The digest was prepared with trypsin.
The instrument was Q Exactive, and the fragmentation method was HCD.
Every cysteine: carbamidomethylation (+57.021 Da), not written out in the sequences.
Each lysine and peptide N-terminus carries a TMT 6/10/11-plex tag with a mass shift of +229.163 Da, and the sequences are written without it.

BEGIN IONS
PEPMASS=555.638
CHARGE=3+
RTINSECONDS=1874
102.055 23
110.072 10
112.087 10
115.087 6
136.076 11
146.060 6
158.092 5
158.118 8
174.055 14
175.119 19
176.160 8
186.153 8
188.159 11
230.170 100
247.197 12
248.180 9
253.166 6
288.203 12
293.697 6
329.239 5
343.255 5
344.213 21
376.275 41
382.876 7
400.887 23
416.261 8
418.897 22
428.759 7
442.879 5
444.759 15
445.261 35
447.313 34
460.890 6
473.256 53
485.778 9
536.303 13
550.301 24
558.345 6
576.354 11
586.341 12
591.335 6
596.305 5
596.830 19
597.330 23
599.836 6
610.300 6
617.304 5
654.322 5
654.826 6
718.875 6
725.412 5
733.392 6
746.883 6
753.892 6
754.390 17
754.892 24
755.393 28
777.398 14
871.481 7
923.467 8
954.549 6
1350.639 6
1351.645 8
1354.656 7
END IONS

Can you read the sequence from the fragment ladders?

Neutral precursor mass: 1663.892 Da, from m/z 555.638 at charge 3+.

y series (read from the C-terminus; start 19.018, water plus a proton):
y1 376.275: +357.257 = K(+229.16)
y2 447.313: +71.038 = A
y3 576.354: +129.041 = E
y ion 923.467: +347.113 = a gap of unknown composition
MH+ minus the last y ion: 741.43 = a gap of unknown composition

Series: b; read from: N-terminus; start: a proton (1.007):
b1 344.213: +343.206 = N with the terminal +229.16
b2 473.256: +129.043 = E
b3 586.341: +113.085 = L/I
b5 871.481: +285.140 = possibly E + R, or V + W

b 586.341 plus y 923.467 differs from the neutral mass plus two protons by 156.10 = R
b 871.481 plus y 923.467 differs from the neutral mass plus two protons by 129.04 = E
b 871.481 plus y 576.354 differs from the neutral mass plus two protons by 218.07 = possibly A + M(+15.99), or M + S

Together the steps give NELRE{218.07}EAK, with each open stretch written as its mass. L is written for L/I.

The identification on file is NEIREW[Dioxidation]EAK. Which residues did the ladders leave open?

W[Dioxidation] accounts for the 218.07 gap (calc. 218.069).
Its calculated mass is 1663.894 Da, and the precursor gives 1663.892.

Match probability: 0.90
Annotation: 102.06 imm. E; 112.09 imm. R-NH3; 230.17 cleaved tag; 344.21 b1; 376.28 y1; 445.26 a2; 447.31 y2; 473.26 b2; 558.35 a3; 576.35 y3; 586.34 b3; 596.83 y7^2; 597.33 y7^2 isotope; 617.30 internal-IREW[Dioxidation]; 725.41 b4-NH3; 777.40 y4-NH3; 871.48 b5; 923.47 y5